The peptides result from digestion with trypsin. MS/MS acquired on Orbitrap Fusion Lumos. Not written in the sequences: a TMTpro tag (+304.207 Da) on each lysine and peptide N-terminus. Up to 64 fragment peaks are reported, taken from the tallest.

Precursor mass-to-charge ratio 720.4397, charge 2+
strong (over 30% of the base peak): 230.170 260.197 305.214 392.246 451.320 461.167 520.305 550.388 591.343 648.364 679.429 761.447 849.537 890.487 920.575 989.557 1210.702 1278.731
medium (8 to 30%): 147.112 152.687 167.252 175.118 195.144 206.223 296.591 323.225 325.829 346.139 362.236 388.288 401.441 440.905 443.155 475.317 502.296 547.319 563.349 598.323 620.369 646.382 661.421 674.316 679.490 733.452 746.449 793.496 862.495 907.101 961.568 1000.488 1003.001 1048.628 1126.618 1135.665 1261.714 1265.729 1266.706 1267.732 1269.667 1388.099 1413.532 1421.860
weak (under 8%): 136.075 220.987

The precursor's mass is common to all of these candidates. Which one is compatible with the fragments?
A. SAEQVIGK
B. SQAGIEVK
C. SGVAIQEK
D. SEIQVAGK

B fits best.

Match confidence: secure, 99%
Ion assignments:
mz,ion
305.214,intact tag
392.246,b1
451.320,y1
502.296,b2-H2O
520.305,b2
550.388,y2
563.349,a3
591.343,b3
620.369,a4
648.364,b4
661.421,y3-H2O
679.429,y3
733.452,a5
761.447,b5
849.537,y5
862.495,a6
890.487,b6
920.575,y6
961.568,a7
989.557,b7
1048.628,y7